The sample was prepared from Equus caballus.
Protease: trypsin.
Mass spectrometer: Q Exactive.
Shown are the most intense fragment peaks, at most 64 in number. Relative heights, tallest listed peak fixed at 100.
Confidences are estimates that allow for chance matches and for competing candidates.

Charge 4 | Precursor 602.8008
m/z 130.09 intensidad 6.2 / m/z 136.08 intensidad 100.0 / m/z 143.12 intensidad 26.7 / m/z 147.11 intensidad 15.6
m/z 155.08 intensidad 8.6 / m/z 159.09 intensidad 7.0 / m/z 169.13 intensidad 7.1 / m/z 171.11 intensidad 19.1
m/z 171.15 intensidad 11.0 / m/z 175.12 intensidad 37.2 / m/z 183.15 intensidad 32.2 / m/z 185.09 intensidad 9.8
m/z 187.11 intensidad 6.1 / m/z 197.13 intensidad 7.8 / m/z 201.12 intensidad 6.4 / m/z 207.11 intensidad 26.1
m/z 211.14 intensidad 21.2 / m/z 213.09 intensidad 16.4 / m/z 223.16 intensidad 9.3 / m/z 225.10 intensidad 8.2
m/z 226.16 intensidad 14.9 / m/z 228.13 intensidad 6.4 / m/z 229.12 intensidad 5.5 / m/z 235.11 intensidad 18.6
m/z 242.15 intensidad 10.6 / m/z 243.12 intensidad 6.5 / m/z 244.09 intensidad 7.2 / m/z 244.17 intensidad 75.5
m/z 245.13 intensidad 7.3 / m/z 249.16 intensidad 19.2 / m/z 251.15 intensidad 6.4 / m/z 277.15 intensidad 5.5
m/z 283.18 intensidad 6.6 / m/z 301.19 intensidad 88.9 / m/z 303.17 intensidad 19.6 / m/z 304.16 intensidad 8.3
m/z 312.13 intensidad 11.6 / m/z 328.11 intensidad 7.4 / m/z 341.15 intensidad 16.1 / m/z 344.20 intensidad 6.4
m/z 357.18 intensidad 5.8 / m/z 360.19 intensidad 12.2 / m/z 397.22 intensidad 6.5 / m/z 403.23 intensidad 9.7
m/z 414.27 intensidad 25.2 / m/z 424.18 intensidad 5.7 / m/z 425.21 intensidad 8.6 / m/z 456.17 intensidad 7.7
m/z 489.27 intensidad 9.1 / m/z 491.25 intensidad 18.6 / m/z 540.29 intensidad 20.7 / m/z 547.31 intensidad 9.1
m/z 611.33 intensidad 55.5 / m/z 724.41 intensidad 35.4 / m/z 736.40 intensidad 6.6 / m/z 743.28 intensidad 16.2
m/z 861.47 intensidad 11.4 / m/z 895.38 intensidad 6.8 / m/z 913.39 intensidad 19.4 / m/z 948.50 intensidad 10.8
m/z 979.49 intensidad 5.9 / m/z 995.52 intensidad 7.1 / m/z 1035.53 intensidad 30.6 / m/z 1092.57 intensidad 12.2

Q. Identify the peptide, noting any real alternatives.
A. DPDQTEGLGLAYLSSHIAHVER
Match confidence: 0.99

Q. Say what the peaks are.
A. Imm-Y 136.08; y5 611.33; y1 175.12; y6 724.41; y9 1035.53; y4 540.29; b9 913.39; b2 213.09; b7 743.28; int. PDQ 341.15; int. SSH 312.13; y7 861.47; y8 948.50; int. GLA 242.15; a2 185.09; y3 403.23; int. LSSH 425.21; y2 304.16; b4 456.17; b3 328.11; b9-H2O 895.38; int. GLG 228.13; int. EGLG 357.18

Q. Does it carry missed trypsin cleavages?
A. There are none.

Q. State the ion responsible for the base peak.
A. m/z 136.08 is assigned as Imm-Y, that is, the immonium ion of tyrosine.

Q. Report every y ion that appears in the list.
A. y1, y2, y3, y4, y5, y6, y7, y8 and y9.